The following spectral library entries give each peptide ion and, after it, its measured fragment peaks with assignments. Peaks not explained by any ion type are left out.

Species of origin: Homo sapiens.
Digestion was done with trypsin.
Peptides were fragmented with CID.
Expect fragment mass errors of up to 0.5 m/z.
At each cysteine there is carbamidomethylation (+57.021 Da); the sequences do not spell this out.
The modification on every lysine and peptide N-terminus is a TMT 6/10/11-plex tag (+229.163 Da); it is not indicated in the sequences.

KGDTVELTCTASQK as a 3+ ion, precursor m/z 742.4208
545.1=1000 = b6++
601.6=880 = b7++
591.4=833 = y3
818.2=784 = b11++
652.1=760 = b8++
380.4=727 = b3++
662.4=587 = y4
809.1=546 = b11-H2O++
782.7=521 = b10++
925.7=449 = b13++
643.0=441 = b8-H2O++
923.5=410 = y6
763.5=409 = y5
861.7=404 = b12++
376.3=358 = y1
723.1=328 = b9-H2O++
736.7=328 = parent-H2O+++
592.4=320 = y3 isotope
732.1=317 = b9++
504.4=316 = y2
1024.5=291 = y7
916.7=257 = b13-H2O++
764.5=254 = y5 isotope
924.5=239 = y6 isotope
663.4=226 = y4 isotope
480.4=182 = b5++
852.7=141 = b12-H2O++
587.5=130 = b1
1088.6=127 = b6
1137.5=112 = y8
505.3=102 = y2 isotope
430.9=101 = b4++
1201.7=97 = b7
Match confidence: firm, 99%

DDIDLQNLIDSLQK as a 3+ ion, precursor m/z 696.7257
504.3=1000 = y2
635.4=897 = b9++
578.9=756 = b8++
783.8=676 = b12-H2O++
727.5=467 = b11-H2O++
376.4=439 = y1
736.5=324 = b11++
793.1=254 = b12++
819.5=237 = y5
522.3=231 = b7++
505.3=169 = y2 isotope
801.4=112 = b5
820.5=101 = y5 isotope
929.5=96 = b6
704.5=93 = y4
617.4=93 = y3
932.6=90 = y6
1156.6=77 = b8
487.3=77 = y2-NH3
802.4=63 = b5 isotope
571.5=59 = y8-H2O++
1269.6=58 = b9
1043.5=56 = b7
930.5=51 = b6 isotope
Match confidence: firm, 99%

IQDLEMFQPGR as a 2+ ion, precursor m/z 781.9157
977.4=1000 = y8
586.3=842 = b3
978.5=347 = y8 isotope
735.4=302 = y6
1234.6=301 = b8
828.4=296 = b5
1220.5=232 = y10
959.5=179 = b6
587.3=154 = b3 isotope
1092.5=147 = y9
1106.5=137 = b7
1221.5=133 = y10 isotope
1235.6=132 = b8 isotope
343.3=130 = b1
864.4=115 = y7
1203.5=104 = y10-NH3
829.4=103 = b5 isotope
699.4=92 = b4
329.2=91 = y3
471.3=87 = b2
312.2=86 = y3-NH3
736.4=84 = y6 isotope
772.8=81 = parent-H2O++
960.6=75 = b6 isotope
315.3=70 = a1
1093.4=69 = y9 isotope
1204.4=62 = y10-NH3 isotope
604.4=59 = y5
1107.4=55 = b7 isotope
489.4=50 = y8++
1388.7=48 = b10
800.4=41 = a5
700.4=38 = b4 isotope
Match confidence: firm, 99%

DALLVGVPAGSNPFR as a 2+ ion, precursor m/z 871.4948
845.4=1000 = y8
862.6=962 = parent-H2O++
1001.5=942 = y10
741.5=587 = b5
798.4=534 = b6
642.4=510 = b4
846.4=465 = y8 isotope
897.6=458 = b7
1100.6=417 = y11
529.3=406 = b3
1213.6=319 = y12
1002.5=229 = y10 isotope
345.2=179 = b1
944.5=169 = y9
416.2=167 = b2
Match confidence: firm, 99%